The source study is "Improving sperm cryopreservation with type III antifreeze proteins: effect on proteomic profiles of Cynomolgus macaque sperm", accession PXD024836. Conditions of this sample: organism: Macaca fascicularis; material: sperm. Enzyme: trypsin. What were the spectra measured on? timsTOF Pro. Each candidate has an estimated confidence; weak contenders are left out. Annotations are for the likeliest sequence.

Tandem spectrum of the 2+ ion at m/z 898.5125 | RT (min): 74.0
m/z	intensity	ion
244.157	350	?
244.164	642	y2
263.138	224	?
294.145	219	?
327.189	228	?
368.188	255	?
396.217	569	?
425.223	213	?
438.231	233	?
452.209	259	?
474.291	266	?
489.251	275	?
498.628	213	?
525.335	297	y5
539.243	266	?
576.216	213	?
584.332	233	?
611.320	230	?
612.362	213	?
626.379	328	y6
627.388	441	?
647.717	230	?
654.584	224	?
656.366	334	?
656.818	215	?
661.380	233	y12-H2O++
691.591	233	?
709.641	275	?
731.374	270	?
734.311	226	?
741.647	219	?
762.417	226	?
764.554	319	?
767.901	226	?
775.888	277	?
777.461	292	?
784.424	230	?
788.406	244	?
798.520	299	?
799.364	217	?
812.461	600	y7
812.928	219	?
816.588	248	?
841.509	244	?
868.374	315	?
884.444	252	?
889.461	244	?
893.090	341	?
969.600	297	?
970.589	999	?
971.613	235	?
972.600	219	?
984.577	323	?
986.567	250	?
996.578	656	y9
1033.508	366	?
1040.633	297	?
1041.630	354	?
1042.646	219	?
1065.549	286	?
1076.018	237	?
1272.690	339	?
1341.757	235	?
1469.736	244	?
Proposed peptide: ATK(+43.01)ITELALWTPALPK
Reliability: 25%
Not ruled out: another sequence or form (75%)
Neutral mass: 1795.010 Da